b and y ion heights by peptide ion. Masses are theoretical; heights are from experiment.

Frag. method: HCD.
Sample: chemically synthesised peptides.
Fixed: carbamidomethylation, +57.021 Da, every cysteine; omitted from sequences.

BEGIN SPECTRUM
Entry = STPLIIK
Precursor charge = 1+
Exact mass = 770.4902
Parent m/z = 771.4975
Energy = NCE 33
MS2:
• 147.113 / 15 y1
• 189.087 / 4 b2
• 260.197 / 31 y2
• 286.140 / 17 b3
• 373.281 / 31 y3
• 399.224 / 100 b4
• 486.365 / 4 y4
• 512.308 / 41 b5
• 583.418 / 80 y5
• 625.392 / 4 b6
• 684.465 / 2 y6
END SPECTRUM

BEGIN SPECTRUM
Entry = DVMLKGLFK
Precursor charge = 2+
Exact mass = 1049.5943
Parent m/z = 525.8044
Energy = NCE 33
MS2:
• 147.113 / 30 y1
• 215.103 / 59 b2
• 294.181 / 21 y2
• 296.694 / 2 y5^2
• 346.143 / 30 b3
• 353.237 / 4 y6^2
• 407.265 / 5 y3
• 418.757 / 58 y7^2
• 459.227 / 6 b4
• 464.287 / 46 y4
• 468.291 / 17 y8^2
• 587.322 / 2 b5
• 592.382 / 55 y5
• 644.344 / 8 b6
• 705.466 / 67 y6
• 757.428 / 10 b7
• 836.506 / 100 y7
• 904.496 / 3 b8
END SPECTRUM

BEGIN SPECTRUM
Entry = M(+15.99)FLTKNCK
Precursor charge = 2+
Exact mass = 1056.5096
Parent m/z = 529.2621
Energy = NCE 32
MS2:
• 147.113 / 72 y1
• 275.144 / 13 y4^2
• 295.111 / 62 b2
• 307.143 / 54 y2
• 325.668 / 5 y5^2
• 382.210 / 12 y6^2
• 408.195 / 38 b3
• 421.186 / 44 y3
• 455.744 / 20 y7^2
• 509.243 / 8 b4
• 549.281 / 32 y4
• 650.329 / 100 y5
• 763.413 / 85 y6
• 910.482 / 20 y7
END SPECTRUM